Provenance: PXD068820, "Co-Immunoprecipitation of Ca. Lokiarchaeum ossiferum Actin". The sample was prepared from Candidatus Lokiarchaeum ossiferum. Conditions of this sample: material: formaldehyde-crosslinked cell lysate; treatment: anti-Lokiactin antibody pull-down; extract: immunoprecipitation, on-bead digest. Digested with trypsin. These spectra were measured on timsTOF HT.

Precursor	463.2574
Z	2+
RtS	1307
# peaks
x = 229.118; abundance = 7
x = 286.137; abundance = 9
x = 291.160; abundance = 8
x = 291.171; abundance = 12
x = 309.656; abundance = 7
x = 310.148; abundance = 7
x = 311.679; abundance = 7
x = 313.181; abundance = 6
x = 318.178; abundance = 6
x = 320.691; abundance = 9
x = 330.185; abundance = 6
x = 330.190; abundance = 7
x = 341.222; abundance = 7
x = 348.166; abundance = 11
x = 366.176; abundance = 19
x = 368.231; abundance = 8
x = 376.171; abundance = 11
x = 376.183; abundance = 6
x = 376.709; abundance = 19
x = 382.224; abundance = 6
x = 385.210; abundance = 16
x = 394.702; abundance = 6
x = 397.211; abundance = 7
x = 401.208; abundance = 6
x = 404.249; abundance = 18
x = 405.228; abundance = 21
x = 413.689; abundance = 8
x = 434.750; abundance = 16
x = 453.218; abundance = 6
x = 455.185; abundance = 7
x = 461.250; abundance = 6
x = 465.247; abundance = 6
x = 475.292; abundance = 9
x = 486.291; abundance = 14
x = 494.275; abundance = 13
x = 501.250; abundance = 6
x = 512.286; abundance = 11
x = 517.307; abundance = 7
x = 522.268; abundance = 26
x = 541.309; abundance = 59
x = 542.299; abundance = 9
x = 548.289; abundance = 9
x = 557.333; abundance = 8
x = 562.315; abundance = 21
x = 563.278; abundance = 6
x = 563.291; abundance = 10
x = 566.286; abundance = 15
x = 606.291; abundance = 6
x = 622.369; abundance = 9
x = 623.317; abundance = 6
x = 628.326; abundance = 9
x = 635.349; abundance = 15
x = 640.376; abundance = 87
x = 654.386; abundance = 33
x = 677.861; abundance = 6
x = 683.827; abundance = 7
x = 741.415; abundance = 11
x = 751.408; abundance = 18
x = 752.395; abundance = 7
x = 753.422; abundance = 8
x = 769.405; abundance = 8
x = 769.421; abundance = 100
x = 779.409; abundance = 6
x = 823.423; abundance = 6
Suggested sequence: GVEVHISGK
Reliability: confident, 99%
PTMs: none | Monoisotopic mass: 924.5029 Da | Precursor mass error: -2.8 ppm | Matched intensity: 54% | Organism: Candidatus Lokiarchaeum | Observed mass: 924.500 Da | Order taken from the database: S7-G8
Assigned peaks:
769.421,y(7)
640.376,y(6)
541.309,y(5)
522.268,b(5)
366.176,internal EVH
751.408,y(7)-H2O
404.249,y(4)
385.210,b(4)
434.750,y(8)++
635.349,b(6)
494.275,a(5)
291.171,y(3)
348.166,internal EVH-H2O
286.137,b(3)
320.691,y(6)++
622.369,y(6)-H2O
752.395,y(7)-NH3
229.118,internal VE
318.178,b(6)++
779.409,b(8)
465.247,internal VEVH